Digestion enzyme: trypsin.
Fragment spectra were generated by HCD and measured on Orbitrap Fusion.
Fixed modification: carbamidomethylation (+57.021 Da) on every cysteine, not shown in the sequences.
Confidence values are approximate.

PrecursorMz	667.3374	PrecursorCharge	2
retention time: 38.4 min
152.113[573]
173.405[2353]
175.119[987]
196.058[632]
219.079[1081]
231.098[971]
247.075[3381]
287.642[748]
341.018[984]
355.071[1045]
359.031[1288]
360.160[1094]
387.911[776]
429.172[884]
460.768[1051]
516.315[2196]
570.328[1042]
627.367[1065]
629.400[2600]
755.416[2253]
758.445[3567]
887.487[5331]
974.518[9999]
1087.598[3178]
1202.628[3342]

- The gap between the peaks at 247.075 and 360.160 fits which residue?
  The spacing comes out at 113.085. That corresponds to leucine or isoleucine (L/I), residue mass 113.084.

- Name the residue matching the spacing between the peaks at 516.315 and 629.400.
  Gap: 113.085 | Match: leucine or isoleucine (L/I) | Residue mass: 113.084

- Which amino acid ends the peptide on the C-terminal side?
  Arginine [R].

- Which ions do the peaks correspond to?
  y1 at 175.119, y4 at 516.315, y5 at 629.400, y6 at 758.445, y7 at 887.487, y8 at 974.518, y9 at 1087.598, y10 at 1202.628, b2 at 247.075, b3 at 360.160, a2 at 219.079

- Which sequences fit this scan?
  MN[+0.9840]LSEELEVIR [99%]

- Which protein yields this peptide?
  SPBc2 prophage-derived glycosyltransferase SunS (sunS1, A0A0D8FWE2), residues 1 to 11.

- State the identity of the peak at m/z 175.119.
  m/z 175.119 is assigned as y1, that is, the last residue (R), charge 1+.

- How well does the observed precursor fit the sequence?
  The deviation from the calculated m/z of 667.3370 is +0.5 ppm.

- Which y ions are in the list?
  y1, y4, y5, y6, y7, y8, y9 and y10.